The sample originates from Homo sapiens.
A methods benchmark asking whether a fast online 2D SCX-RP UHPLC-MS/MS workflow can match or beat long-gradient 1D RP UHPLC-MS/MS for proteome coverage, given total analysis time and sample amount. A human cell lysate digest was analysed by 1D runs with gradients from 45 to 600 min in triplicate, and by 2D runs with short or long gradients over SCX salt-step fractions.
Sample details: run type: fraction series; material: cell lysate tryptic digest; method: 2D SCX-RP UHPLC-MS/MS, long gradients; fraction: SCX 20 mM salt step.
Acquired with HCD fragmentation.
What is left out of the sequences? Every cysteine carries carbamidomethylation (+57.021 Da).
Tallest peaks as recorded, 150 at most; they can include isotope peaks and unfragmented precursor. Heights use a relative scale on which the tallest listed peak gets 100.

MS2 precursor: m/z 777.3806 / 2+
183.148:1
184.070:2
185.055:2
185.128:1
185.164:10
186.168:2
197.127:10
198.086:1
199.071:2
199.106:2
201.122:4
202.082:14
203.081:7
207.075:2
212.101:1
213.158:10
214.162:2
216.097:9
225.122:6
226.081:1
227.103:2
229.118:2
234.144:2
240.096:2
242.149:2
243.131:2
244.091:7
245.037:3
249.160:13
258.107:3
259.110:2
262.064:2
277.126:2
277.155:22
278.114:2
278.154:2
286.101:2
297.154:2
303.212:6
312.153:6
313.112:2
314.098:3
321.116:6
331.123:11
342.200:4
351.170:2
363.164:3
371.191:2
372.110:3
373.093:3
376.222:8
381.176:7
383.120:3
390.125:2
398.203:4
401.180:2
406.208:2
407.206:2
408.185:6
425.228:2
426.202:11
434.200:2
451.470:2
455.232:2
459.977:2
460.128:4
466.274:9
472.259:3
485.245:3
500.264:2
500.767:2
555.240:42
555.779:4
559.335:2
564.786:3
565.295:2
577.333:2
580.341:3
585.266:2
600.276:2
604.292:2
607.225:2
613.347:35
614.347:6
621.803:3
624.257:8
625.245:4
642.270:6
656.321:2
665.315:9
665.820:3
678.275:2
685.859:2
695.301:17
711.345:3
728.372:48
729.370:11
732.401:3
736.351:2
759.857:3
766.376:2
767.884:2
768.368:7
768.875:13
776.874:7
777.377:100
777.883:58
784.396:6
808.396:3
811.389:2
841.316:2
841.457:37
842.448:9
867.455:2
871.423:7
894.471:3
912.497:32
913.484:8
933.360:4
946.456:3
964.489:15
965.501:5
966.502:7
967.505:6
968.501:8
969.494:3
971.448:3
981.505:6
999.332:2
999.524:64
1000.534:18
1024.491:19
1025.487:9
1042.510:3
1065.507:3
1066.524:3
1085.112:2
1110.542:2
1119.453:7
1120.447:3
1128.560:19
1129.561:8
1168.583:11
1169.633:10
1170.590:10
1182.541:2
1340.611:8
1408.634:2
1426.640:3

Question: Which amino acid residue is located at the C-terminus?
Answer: Residue: lysine (K).

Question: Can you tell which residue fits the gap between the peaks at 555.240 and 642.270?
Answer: The spacing comes out at 87.030. That corresponds to serine (S), residue mass 87.032.

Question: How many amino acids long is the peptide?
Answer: 13 residues.

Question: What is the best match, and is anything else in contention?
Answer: (-17.03)-QISNESAIDFYRK
How sure: 99%

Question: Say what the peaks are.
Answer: 777.377 [parent^2+], 999.524 [y8], 777.883 [parent^2+ 13C], 728.372 [y5], 555.240 [b5], 841.457 [y6], 613.347 [y4], 912.497 [y7], 1128.560 [y9], 1000.534 [y8 13C], 695.301 [b7-18], 202.082 [internal SN], 768.875 [parent-17^2+], 426.202 [b4], 331.123 [internal SNE], 729.370 [y5 13C], 197.127 [a2], 665.315 [y11^2+], 216.097 [internal NE-28], 466.274 [y3], 624.257 [b6-18], 1129.561 [y9 13C], 768.368 [parent-18^2+], 244.091 [internal NE], 642.270 [b6], 981.505 [y8-18], 312.153 [b3], 408.185 [b4-18], 303.212 [y2], 614.347 [y4 13C], 225.122 [b2], 625.245 [b6-17], 201.122 [internal IS], 398.203 [a4], 555.779 [y9-18^2+], 711.345 [y5-17], 665.820 [y11^2+ 13C], 894.471 [y7-18], 621.803 [y10^2+], 808.396 [b8-18], 564.786 [y9^2+], 1110.542 [y9-18], 313.112 [internal SNE-18], 500.264 [y8^2+], 229.118 [internal ID], 500.767 [y8^2+ 13C], 656.321 [y11-18^2+], 184.070 [internal SN-18], 226.081 [internal NE-18], 185.128 [internal AI]

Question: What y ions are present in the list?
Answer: y2, y3, y4, y5, y6, y7, y8, y9, y10 and y11.

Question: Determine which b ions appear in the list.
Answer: b2, b3, b4, b5 and b6.

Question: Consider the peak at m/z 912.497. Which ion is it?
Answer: mz=912.497; ion=y7; description=the last 7 residues (AIDFYRK), charge 1+

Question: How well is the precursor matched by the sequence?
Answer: Referenced to the computed m/z of 777.3834, the error is -3.6 ppm.